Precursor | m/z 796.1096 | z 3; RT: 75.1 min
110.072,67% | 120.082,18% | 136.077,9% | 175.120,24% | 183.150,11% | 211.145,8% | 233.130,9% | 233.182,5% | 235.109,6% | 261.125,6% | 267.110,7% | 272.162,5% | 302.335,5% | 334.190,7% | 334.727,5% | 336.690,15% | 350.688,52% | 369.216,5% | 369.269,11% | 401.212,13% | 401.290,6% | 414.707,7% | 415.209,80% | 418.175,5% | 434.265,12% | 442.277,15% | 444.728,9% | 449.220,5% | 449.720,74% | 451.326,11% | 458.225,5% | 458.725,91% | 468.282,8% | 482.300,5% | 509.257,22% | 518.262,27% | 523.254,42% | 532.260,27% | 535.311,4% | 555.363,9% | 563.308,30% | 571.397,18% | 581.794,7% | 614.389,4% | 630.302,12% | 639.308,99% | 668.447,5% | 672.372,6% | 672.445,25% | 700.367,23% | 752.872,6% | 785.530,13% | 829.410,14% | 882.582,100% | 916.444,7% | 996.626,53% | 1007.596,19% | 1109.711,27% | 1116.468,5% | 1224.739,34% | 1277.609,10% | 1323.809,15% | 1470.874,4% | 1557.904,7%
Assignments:
175.120	y1+ +R
401.290	y3+ +IL
571.397	y5+ +GI
672.445	y6+ +T
785.530	y7+ +L
882.582	y8+ +P
996.626	y9+ +N
1109.711	y10+ +I
555.363	y10++
1224.739	y11+ +D
1323.809	y12+ +V
1470.874	y13+ +F
1557.904	y14+ +S
434.265	b1+ +[+304.2071]-E
563.308	b2+ +E
700.367	b3+ +H
350.688	b3++
829.410	b4+ +E
415.209	b4++
916.444	b5+ +S
458.725	b5++
532.260	b6++ +F
581.794	b7++ +V
1277.609	b8+ +D
639.308	b8++
752.872	b10++ +IN
449.720	b5-H2O++
523.254	b6-H2O++
630.302	b8-H2O++
535.311	a2+
672.372	a3+
183.150	internal PL-CO
211.145	internal PL
235.109	internal SF
267.110	internal EH
272.162	internal LTG
369.216	internal PLTG
482.300	internal PLTGI
110.072	Imm-H
120.082	Imm-F
Sequence: [+304.2071]-EEHESFVDINPLTGIILR
Estimated confidence: secure
PTMs: a TMTpro tag on the N-terminus
Chemical formula: C101[13C]7H173N25[15N]2O33
Calculated mass: 2385.2865 Da
Precursor mass error: +8.6 ppm
Matched intensity: 82%
Backbone bonds with an ion: 15 of 17
Protein match: Lysosome membrane protein 2 (Scarb2, O35114)
Species: Mus musculus

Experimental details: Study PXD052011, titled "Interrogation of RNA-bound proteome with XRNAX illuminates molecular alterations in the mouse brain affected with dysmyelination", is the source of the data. The sample was obtained from Mus musculus. Experimental condition: material: whole brain. Digestion of the proteins employed trypsin. Instrument = Q Exactive HF-X; fragmentation = HCD.